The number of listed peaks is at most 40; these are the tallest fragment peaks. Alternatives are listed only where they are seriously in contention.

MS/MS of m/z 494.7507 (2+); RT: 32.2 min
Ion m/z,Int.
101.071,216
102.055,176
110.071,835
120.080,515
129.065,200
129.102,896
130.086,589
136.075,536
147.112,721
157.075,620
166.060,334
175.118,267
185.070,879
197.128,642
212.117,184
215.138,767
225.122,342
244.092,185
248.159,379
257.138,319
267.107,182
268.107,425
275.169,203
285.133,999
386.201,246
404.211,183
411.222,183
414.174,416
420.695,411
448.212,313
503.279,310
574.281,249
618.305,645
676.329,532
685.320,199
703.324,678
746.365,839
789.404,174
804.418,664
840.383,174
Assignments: {"147.112": "y1 +K", "275.169": "y2 +Q", "404.211": "y3 +E", "503.279": "y4 +V", "618.305": "y5 +D", "746.365": "y7 +GA", "129.102": "y1-H2O", "130.086": "y1-NH3", "386.201": "y3-H2O", "225.122": "b2-H2O", "102.055": "a1", "215.138": "a2", "244.092": "int. GAD", "101.071": "immonium Q"}
First choice: ELGADVEQK - 0.99
Intensity explained: 36% | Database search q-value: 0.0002

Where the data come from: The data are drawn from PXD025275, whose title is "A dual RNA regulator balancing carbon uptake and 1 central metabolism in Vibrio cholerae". Taxonomy: Vibrio cholerae O1 biovar El Tor str. N16961. The sample: material: cell lysate immunoprecipitate; genotype: wild type with SPA-tagged vcdP over-expression plasmid; treatment: anti-FLAG pull-down; medium: LB; time: mid-log phase. For digestion, trypsin was used. Instrument: Q Exactive Plus; fragmentation: HCD.